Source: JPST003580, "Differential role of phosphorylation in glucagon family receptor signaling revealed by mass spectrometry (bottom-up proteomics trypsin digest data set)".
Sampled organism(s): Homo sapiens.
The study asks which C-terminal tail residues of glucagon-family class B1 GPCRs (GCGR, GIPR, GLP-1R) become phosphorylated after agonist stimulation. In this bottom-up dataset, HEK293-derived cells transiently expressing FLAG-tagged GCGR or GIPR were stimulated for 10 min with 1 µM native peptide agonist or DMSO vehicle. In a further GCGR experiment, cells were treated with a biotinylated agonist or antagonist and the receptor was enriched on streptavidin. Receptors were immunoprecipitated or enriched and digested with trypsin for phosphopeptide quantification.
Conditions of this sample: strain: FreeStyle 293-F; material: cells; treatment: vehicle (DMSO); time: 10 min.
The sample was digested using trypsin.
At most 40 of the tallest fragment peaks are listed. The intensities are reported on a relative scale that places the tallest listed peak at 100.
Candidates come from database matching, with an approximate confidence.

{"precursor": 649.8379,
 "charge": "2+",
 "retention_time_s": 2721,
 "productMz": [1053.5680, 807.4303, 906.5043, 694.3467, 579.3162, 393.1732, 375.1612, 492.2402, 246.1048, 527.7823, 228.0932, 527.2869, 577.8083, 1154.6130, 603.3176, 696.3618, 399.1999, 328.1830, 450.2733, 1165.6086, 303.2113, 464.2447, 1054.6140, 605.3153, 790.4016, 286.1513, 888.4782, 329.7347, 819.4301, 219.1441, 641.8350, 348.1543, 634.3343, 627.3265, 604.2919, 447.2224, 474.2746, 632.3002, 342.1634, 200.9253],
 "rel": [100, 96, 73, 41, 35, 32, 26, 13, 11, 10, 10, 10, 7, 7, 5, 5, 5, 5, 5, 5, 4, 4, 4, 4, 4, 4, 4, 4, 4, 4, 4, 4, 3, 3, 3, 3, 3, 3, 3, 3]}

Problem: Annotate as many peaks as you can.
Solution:
y(2)	303.2113
y(3)	450.2733
y(4)	579.3162
y(5)	694.3467
y(6)	807.4303
y(7)	906.5043
y(8)	1053.5680
y(8)(2+)	527.2869
y(9)	1154.6130
y(9)(2+)	577.8083
b(2)	246.1048
b(3)	393.1732
b(4)	492.2402
y(6)-17	790.4016
y(7)-18	888.4782
b(2)-18	228.0932
b(3)-18	375.1612
a(4)	464.2447
int(VLD)	328.1830

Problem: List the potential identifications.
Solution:
1. (cam)-STFVLDEFKR: 85%

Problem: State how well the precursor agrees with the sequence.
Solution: Referenced to the computed m/z of 649.8406, the error is -4.2 ppm.

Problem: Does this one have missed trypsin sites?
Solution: 1 left uncut: after K9.